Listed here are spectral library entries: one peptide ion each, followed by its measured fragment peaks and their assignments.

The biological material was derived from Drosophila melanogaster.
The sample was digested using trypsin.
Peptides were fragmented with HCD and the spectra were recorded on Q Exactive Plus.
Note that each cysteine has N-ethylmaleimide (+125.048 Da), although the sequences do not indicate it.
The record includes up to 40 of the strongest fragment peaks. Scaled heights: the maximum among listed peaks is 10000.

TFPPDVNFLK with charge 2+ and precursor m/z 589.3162
    929.51=2365 "y8"
    832.46=2164 "y7"
    801.42=148
    783.40=525
    755.41=158
    744.73=126
    735.40=345 "y6"
    670.32=522 "int. PPDVNF"
    620.38=264 "y5"
    523.25=246 "int. PPDVN"
    521.31=191 "y4"
    465.26=10000 "y8 2+"
    416.73=1051 "y7 2+"
    310.14=128 "int. PPD"
    276.13=121
    260.20=135 "y2"
    249.12=873 "b2"
    224.27=110
    224.26=212
    221.13=3896 "a2"
    213.09=130 "int. PD"
    201.12=143
    199.18=129
    177.10=149
    176.11=137
    175.12=205
    155.12=126
    147.11=872 "y1"
    136.08=381
    130.09=414 "y1-NH3"
    129.10=1072 "y1-H2O"
    120.08=1085 "Imm-F"
    110.07=243
    103.28=117
    101.07=295
    97.17=149
    97.17=522
    86.10=1942 "Imm-L/I"
    84.08=513 "Imm-K-NH3"
    84.05=219
Estimated confidence: confident